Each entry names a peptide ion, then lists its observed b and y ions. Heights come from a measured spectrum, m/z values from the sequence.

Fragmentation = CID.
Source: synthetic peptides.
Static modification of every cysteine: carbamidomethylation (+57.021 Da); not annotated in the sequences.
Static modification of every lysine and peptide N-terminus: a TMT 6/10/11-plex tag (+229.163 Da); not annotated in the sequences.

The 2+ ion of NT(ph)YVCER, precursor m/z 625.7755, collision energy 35
304.16;0.03 y2
344.21;0.04 b1
464.19;0.19 y3
525.23;0.17 b2
563.26;0.14 y4
688.29;0.02 b3
726.32;1.00 y5
787.36;0.17 b4
907.34;0.01 y6
947.39;0.02 b5
1076.43;0.07 b6

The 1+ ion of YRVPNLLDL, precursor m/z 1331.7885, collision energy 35
549.33;0.03 b2
648.40;0.02 b3
859.50;0.01 b5
972.58;0.01 b6
1085.67;0.05 b7
1200.69;1.00 b8

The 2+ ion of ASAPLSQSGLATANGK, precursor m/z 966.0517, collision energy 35
301.21;0.13 b1
376.28;0.26 y1
388.24;0.41 b2
433.30;0.42 y2
459.28;0.63 b3
547.34;0.28 y3
556.33;0.09 b4
588.33;0.03 y10^2+
618.38;0.32 y4
631.85;0.02 y11^2+
669.41;0.33 b5
719.42;0.54 y5
736.92;0.13 y13^2+
756.45;0.22 b6
772.44;0.11 y14^2+
790.46;0.57 y6
815.95;0.03 y15^2+
884.50;0.35 b7
903.55;0.15 y7
971.54;0.07 b8
1028.56;0.17 b9
1047.60;0.53 y9
1141.64;0.40 b10
1175.66;0.19 y10
1212.68;0.33 b11
1262.69;0.45 y11
1313.73;0.20 b12
1375.77;0.06 y12
1384.76;0.13 b13
1472.83;1.00 y13
1498.81;0.14 b14
1543.86;0.12 y14
1555.83;0.15 b15
1630.90;0.14 y15

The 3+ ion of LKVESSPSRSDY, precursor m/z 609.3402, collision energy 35
343.25;0.06 b1
350.76;0.28 b2^2+
400.29;0.22 b3^2+
464.82;1.00 b4^2+
508.33;0.17 b5^2+
551.85;0.67 b6^2+
643.89;0.17 b8^2+
724.33;0.17 y6
742.38;0.28 y11^2+
799.58;0.28 b3
811.36;0.11 y7
898.39;0.33 y8
1027.43;0.11 y9
1126.50;0.06 y10

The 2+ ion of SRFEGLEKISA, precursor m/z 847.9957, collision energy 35
317.20;0.02 b1
473.30;0.11 b2
473.79;0.04 y7^2+
524.78;0.04 b7^2+
620.37;0.07 b3
647.43;0.46 y4
689.90;0.21 y10^2+
703.41;1.00 b8^2+
749.41;0.55 b4
759.96;0.71 b9^2+
776.47;0.11 y5
803.47;0.79 b10^2+
806.44;0.05 b5
889.56;0.04 y6
919.52;0.09 b6
946.58;0.62 y7
1048.56;0.41 b7
1075.62;0.07 y8
1222.69;0.16 y9

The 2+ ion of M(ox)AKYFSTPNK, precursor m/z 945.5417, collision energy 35
376.28;0.26 y1
377.21;0.06 b1
448.24;0.01 b2
490.32;0.03 y2
558.32;0.01 b5^2+
587.37;1.00 y3
601.84;0.02 b6^2+
688.42;0.24 y4
700.89;0.02 b8^2+
721.92;0.12 y8^2+
757.44;0.24 y9^2+
775.45;0.27 y5
805.50;0.16 b3
922.52;0.28 y6
968.56;0.09 b4
1085.58;0.27 y7
1115.63;0.15 b5
1202.66;0.14 b6
1303.71;0.42 b7
1400.76;0.01 b8
1442.84;0.08 y8
1513.88;0.10 y9
1514.81;0.21 b9

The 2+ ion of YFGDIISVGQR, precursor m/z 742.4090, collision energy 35
360.20;0.03 y3
393.23;0.22 b1
459.27;0.04 y4
540.30;0.14 b2
546.30;0.11 y5
597.32;0.05 b3
659.38;0.10 y6
712.35;1.00 b4
772.47;0.91 y7
825.43;0.21 b5
887.49;0.04 y8
938.52;0.22 b6
944.52;0.22 y9
1025.55;0.13 b7
1091.58;0.39 y10
1124.62;0.05 b8
1181.64;0.04 b9
1309.70;0.08 b10

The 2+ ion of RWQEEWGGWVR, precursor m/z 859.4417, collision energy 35
386.27;0.08 b1
479.75;0.03 b5^2+
517.29;0.01 y4
572.35;0.04 b2
572.79;0.03 b6^2+
574.31;0.05 y5
601.30;0.01 b7^2+
629.81;0.16 b8^2+
700.41;0.11 b3
722.85;0.15 b9^2+
760.39;0.44 y6
772.39;0.20 b10^2+
829.45;1.00 b4
889.43;0.21 y7
958.49;0.27 b5
1018.47;0.04 y8
1144.57;0.04 b6
1146.53;0.05 y9
1201.60;0.03 b7
1258.62;0.05 b8
1332.61;0.21 y10
1444.70;0.05 b9
1543.76;0.13 b10

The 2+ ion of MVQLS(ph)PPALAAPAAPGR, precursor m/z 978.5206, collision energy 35
329.19;0.04 y3
361.21;0.04 b1
400.23;0.02 y4
412.24;0.02 y9^2+
460.28;0.07 b2
471.27;0.01 y5
544.81;0.03 y12^2+
568.32;0.13 y6
588.34;0.13 b3
628.31;0.01 y13^2+
639.36;0.07 y7
684.86;0.02 y14^2+
701.42;0.12 b4
710.39;0.05 y8
748.88;0.04 y15^2+
798.42;0.06 y16^2+
823.48;0.09 y9
868.42;0.03 b5
894.52;0.04 y10
991.57;0.03 y11
1088.62;1.00 y12
1133.56;0.03 b8
1246.65;0.03 b9
1255.62;0.05 y13
1317.68;0.04 b10
1368.70;0.03 y14
1388.72;0.07 b11
1556.81;0.01 b13
1595.83;0.02 y16
1627.85;0.04 b14
1781.92;0.02 b16

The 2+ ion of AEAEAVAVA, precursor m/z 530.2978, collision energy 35
501.29;0.20 b3
800.44;0.40 b6
871.47;1.00 b7

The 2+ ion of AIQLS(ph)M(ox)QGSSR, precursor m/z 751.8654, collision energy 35
262.15;0.09 y2
301.21;0.31 b1
349.18;0.09 y3
406.20;0.22 y4
414.29;0.39 b2
424.65;0.02 y7^2+
481.19;0.05 y8^2+
534.26;0.18 y5
542.35;0.43 b3
545.22;0.01 y9^2+
601.77;0.06 y10^2+
655.43;0.45 b4
681.30;1.00 y6
822.43;0.02 b5
848.30;0.21 y7
961.38;0.14 y8
969.47;0.03 b6
1089.44;0.02 y9
1097.53;0.18 b7
1154.55;0.07 b8
1202.52;0.16 y10
1241.58;0.02 b9
1328.61;0.10 b10

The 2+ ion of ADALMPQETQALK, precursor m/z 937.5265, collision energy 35
301.21;0.02 b1
376.28;0.10 y1
416.23;0.27 b2
459.78;0.02 y6^2+
487.27;0.21 b3
489.36;0.07 y2
560.40;0.07 y3
572.33;0.08 y8^2+
600.36;0.53 b4
688.46;0.04 y4
731.40;0.71 b5
789.50;0.11 y5
828.45;0.01 b6
918.55;0.05 y6
956.51;0.02 b7
1046.60;0.02 y7
1085.55;0.07 b8
1143.66;1.00 y8
1186.60;0.02 b9
1274.70;0.23 y9
1314.66;0.03 b10
1385.69;0.05 b11
1387.78;0.07 y10
1458.82;0.18 y11
1498.78;0.08 b12
1573.85;0.04 y12

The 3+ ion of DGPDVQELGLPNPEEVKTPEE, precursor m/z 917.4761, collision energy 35
345.20;0.06 b1
374.16;0.12 y3
475.20;0.07 y4
614.30;0.05 b4
643.84;0.13 y9^2+
700.86;0.02 y10^2+
713.37;0.07 b5
749.39;0.76 y11^2+
805.93;0.10 y12^2+
832.46;0.19 y5
834.44;0.21 y13^2+
841.43;0.05 b6
890.98;0.12 y14^2+
931.53;0.06 y6
955.50;0.02 y15^2+
970.47;0.08 b7
1019.53;0.01 y16^2+
1060.57;0.04 y7
1069.06;0.02 y17^2+
1083.55;0.09 b8
1126.58;0.01 y18^2+
1138.61;0.45 b17^2+
1140.57;0.12 b9
1175.10;0.01 y19^2+
1189.61;1.00 y8
1203.62;0.03 y20^2+
1253.66;0.36 b10
1286.67;0.06 y9
1350.71;0.01 b11
1464.75;0.05 b12
1497.76;0.12 y11